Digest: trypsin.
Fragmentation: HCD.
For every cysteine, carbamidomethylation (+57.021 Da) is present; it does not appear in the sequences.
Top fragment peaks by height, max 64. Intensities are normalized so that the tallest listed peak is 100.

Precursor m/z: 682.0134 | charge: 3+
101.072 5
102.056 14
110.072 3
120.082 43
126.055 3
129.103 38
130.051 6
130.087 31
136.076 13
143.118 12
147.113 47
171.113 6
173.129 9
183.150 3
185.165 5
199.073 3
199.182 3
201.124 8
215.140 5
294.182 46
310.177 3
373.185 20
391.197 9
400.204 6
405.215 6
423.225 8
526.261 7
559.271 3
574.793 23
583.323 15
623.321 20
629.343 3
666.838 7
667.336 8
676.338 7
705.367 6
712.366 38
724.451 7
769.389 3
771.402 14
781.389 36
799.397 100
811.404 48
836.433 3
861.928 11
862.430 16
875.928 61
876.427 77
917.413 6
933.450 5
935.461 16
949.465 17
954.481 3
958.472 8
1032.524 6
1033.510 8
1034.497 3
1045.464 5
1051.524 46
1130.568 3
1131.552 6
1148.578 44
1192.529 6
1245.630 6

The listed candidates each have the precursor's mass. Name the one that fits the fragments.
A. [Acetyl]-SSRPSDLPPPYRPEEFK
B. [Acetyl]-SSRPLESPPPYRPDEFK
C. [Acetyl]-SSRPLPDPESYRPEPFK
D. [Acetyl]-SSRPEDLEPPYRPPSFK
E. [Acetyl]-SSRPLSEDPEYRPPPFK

It is B, [Acetyl]-SSRPLESPPPYRPDEFK. The counts of b and y ions that match are 9 for A, 22 for B, 8 for C, 7 for D and 12 for E.

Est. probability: 99%
Ion assignments: 102.056 (a1+), 120.082 (immonium F), 129.103 (y1-H2O+), 130.051 (b1+), 130.087 (y1-NH3+), 136.076 (immonium Y), 147.113 (y1+), 199.073 (b2-H2O+), 294.182 (y2+), 373.185 (b3+), 391.197 (b7-H2O++), 400.204 (b7++), 405.215 (y3-H2O+), 423.225 (y3+), 526.261 (y8++), 574.793 (y9++), 583.323 (b5+), 623.321 (y10++), 666.838 (y11++), 667.336 (y11++ M+1), 676.338 (precursor-NH3+++), 705.367 (b12++), 712.366 (b6+), 771.402 (a7+), 781.389 (b7-H2O+), 799.397 (b7+), 811.404 (b14++), 836.433 (y14++), 875.928 (b15++), 876.427 (b15++ M+1), 949.465 (b16++), 954.481 (y7+), 1033.510 (y8-H2O+), 1034.497 (y8-NH3+), 1051.524 (y8+), 1130.568 (y9-H2O+), 1131.552 (y9-NH3+), 1148.578 (y9+), 1245.630 (y10+)